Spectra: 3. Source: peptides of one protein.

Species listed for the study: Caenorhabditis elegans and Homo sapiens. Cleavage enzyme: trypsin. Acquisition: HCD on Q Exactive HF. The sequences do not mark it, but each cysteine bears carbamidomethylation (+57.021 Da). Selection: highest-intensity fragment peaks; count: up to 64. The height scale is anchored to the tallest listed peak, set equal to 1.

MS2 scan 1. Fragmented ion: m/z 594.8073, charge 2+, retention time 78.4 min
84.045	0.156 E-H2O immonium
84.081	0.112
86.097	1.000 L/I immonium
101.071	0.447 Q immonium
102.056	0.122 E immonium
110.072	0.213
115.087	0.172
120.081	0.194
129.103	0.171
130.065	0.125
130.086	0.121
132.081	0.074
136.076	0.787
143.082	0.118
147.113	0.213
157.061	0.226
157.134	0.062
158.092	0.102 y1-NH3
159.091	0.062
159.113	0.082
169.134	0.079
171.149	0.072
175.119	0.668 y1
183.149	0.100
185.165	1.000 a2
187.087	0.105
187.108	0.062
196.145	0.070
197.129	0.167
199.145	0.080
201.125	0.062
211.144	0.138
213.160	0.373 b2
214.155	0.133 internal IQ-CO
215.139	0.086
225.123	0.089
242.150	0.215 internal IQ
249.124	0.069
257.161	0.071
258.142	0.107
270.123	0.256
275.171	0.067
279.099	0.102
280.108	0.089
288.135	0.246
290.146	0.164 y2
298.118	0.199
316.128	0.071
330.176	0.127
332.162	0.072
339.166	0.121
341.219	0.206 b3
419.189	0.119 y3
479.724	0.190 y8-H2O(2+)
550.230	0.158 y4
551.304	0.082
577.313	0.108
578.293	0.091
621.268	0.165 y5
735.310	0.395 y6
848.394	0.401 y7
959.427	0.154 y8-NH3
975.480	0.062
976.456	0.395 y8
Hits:
- VIQLNAMEDR	99%

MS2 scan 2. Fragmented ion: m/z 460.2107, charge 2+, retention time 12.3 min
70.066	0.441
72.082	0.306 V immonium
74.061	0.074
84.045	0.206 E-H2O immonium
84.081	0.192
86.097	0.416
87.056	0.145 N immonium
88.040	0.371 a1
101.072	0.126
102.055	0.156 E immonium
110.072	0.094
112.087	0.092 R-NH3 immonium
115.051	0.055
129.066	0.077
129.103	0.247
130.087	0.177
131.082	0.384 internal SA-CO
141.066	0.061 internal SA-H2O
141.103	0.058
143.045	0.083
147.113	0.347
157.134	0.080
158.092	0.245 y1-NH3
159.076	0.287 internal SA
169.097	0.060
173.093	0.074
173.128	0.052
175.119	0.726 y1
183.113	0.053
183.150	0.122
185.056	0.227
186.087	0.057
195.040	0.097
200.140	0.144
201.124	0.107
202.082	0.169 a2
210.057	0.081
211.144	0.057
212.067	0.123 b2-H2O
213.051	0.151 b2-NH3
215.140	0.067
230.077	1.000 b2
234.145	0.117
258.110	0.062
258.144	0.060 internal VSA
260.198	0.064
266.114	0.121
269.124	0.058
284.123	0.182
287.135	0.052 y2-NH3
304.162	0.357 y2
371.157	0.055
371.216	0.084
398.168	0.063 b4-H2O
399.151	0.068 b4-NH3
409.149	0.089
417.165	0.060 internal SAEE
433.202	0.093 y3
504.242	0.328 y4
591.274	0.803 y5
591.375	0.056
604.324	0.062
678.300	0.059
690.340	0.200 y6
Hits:
- DNVSAEER	99%

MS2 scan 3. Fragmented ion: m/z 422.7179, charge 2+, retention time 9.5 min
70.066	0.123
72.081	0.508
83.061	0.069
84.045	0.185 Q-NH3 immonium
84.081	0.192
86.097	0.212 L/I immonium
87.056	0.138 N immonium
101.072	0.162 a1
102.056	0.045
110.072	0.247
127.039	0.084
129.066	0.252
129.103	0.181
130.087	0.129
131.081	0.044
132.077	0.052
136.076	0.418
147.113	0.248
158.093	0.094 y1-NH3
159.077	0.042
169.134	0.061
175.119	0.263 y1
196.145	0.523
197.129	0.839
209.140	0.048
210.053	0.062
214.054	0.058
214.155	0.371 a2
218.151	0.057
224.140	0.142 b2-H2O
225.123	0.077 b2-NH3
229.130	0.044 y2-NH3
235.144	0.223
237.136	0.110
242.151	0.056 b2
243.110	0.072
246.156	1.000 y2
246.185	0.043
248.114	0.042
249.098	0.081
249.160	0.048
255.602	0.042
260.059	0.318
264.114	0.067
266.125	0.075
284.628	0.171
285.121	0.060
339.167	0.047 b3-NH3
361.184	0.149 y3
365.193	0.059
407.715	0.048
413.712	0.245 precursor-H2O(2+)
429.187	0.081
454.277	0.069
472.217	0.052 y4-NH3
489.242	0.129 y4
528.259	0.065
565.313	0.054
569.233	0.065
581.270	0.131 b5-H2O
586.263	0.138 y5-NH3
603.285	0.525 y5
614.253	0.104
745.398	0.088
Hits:
- QINQDAR	99%

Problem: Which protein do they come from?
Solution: Dynamin-like GTPase OPA1, mitochondrial (eat-3, Q18965, Caenorhabditis elegans).

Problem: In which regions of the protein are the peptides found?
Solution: DNVSAEER (205-212), QINQDAR (683-689), VIQLNAMEDR (725-734).

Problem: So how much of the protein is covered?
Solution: They cover 3% of the protein, 25 of its 964 residues.